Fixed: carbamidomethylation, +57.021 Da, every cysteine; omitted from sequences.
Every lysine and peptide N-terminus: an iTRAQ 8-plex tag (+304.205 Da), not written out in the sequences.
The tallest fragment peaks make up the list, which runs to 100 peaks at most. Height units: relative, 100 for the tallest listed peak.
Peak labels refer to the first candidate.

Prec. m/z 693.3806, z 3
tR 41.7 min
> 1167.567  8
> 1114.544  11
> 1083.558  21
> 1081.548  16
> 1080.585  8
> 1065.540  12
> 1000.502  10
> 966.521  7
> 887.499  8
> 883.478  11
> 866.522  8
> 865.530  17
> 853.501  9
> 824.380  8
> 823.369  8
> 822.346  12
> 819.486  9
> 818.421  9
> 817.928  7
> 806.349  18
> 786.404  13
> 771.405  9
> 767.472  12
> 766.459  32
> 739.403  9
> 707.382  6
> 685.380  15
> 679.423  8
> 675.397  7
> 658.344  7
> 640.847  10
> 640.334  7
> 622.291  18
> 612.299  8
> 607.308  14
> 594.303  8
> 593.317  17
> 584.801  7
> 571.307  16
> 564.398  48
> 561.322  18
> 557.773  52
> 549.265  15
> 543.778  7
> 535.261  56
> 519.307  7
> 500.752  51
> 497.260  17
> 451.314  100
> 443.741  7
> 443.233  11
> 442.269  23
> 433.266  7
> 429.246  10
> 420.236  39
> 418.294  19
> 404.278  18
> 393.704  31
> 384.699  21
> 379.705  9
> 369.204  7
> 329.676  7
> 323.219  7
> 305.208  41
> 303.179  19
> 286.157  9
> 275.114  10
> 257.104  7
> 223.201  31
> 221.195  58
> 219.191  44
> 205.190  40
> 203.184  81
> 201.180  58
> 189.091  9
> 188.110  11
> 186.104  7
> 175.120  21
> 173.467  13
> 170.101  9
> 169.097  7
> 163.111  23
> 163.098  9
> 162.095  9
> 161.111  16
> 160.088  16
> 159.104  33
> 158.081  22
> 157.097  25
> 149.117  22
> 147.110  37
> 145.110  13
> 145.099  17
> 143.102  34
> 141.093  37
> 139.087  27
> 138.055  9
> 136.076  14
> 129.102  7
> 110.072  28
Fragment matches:
  110.07 immonium H
  286.16 b2(2+)
  329.68 b3(2+)
  384.70 b4-H2O(2+)
  393.70 b4(2+)
  433.27 y5(2+)
  442.27 b1
  443.23 b5(2+)
  451.31 y1
  500.75 b6(2+)
  549.27 b7-NH3(2+)
  557.77 b7(2+)
  564.40 y2
  571.31 b2
  607.31 b8(2+)
  640.33 b3-H2O
  658.34 b3
  679.42 y3
  766.46 y4
  786.40 b4
  865.53 y5
  1000.50 b6
  1114.54 b7
Call: HESQVDNVVSDLK
Match probability: 99%
Also possible: n/a
Modifications: only the fixed ones
Precursor mass error: -3.1 ppm
Intensity explained: 28%
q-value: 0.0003
Order not shown by the fragments: none

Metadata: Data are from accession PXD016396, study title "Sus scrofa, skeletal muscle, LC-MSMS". Sample origin: Sus scrofa domesticus. Recorded for this sample: run type: fraction series; strain: Duroc x Landrace x Large White crossbred; material: longissimus dorsi skeletal muscle; multiplexed diets: control (1.31% lysine), lysine deficiency (0.83% lysine), lysine rescue, pooled reference; fraction: 8. Digestion: trypsin. Acquisition details: instrument Orbitrap Fusion, fragmentation HCD.